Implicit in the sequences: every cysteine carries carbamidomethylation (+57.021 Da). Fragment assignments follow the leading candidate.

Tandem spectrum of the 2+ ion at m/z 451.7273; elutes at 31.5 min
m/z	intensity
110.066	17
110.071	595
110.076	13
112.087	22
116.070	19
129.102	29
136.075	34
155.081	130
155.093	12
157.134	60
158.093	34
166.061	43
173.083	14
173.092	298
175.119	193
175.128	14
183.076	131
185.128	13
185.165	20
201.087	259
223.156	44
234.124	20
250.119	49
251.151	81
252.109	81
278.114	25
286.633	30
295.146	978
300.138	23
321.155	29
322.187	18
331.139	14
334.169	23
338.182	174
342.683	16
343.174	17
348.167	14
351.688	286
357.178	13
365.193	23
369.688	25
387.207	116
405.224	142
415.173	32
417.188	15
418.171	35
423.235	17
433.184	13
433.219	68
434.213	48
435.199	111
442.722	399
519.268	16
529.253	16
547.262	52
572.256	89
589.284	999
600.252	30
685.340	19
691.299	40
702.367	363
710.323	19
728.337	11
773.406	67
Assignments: 110.07 [imm H], 112.09 [imm R-NH3], 136.08 [imm Y], 157.13 [internal AL-CO], 158.09 [y1-NH3], 173.09 [a2], 175.12 [y1], 183.08 [b2-H2O], 185.13 [internal AL], 201.09 [b2], 223.16 [internal LH-CO], 250.12 [internal NY-CO], 251.15 [internal LH], 252.11 [internal HN], 278.11 [internal NY], 286.63 [y4-NH3^2], 295.15 [y4^2], 321.16 [y2-NH3], 322.19 [internal ALH], 338.18 [y2], 343.17 [y5-NH3^2], 351.69 [y5^2], 365.19 [internal LHN], 387.21 [y6^2], 415.17 [internal HNY], 433.22 [b4-H2O], 434.21 [y3-H2O], 435.20 [y3-NH3], 442.72 [parent-H2O^2], 547.26 [b5-H2O], 572.26 [y4-NH3], 589.28 [y4], 685.34 [y5-NH3], 702.37 [y5], 710.32 [b6-H2O], 728.34 [b6], 773.41 [y6]
Match: EALHNYR
Conf.: 95%
Formula: C39H59N13O12
Backbone bonds with an ion: 5 of 6
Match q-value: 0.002
Neutral mass: 901.440 Da
Residues whose order the peaks leave open: H4-N5

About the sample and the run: Digested with trypsin. Instrument: Orbitrap Exploris 480, HCD.